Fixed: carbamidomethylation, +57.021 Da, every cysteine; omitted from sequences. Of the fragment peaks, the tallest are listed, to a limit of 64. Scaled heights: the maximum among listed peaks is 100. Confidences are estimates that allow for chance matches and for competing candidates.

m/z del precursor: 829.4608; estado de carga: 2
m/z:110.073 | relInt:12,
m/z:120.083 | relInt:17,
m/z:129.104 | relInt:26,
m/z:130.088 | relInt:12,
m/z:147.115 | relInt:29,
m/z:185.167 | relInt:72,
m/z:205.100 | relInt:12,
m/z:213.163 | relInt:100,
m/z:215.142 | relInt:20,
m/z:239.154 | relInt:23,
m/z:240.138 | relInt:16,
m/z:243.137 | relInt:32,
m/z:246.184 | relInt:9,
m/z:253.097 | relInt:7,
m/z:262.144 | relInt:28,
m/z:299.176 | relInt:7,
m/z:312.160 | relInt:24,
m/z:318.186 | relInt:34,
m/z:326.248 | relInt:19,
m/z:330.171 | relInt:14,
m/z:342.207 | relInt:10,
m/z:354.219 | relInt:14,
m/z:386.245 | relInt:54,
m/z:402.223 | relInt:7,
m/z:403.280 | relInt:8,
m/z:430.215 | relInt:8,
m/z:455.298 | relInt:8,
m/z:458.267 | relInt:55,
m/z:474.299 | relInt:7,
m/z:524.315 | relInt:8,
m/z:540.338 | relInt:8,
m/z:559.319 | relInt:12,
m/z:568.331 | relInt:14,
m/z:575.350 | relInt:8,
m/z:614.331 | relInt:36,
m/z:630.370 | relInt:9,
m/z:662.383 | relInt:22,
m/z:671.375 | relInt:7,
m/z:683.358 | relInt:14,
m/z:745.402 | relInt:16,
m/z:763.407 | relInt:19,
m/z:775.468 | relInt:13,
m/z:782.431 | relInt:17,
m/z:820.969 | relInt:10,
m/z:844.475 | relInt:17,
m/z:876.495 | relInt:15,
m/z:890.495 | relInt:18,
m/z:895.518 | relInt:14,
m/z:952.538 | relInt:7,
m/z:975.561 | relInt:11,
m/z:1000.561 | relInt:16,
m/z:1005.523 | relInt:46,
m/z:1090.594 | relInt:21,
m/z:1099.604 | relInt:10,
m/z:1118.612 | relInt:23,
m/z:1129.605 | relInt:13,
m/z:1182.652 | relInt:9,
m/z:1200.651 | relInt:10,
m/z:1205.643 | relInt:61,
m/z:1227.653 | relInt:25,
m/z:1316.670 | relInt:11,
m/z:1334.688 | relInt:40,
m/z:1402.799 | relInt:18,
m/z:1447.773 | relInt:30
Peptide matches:
#1 FGLIHDVLGFTPVDK (prob. 99%)
Elemental formula: C79H120N18O21
Monoisotopic mass: 1656.8875 Da
Precursor mass error: +11.8 ppm
Precursor neutral mass: 1656.907 Da
Peaks accounted for:
110.073: Imm-H
120.083: Imm-F
129.104: y1-18
130.088: y1-17
147.115: y1
205.100: b2
262.144: y2
312.160: PVD internal
318.186: b3
458.267: y4
540.338: a5
559.319: y5
568.331: b5
614.331: y11(2+)
683.358: b6
745.402: y7-18
763.407: y7
782.431: b7
876.495: y8
895.518: b8
952.538: b9
975.561: y9
1090.594: y10
1099.604: b10
1182.652: b11-18
1200.651: b11
1227.653: y11

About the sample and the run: The sample: material: bacterial cells; medium: meat simulation medium; time: exponential growth phase. The protease here was trypsin. Instrument used: Q Exactive HF-X. Fragmentation used: HCD.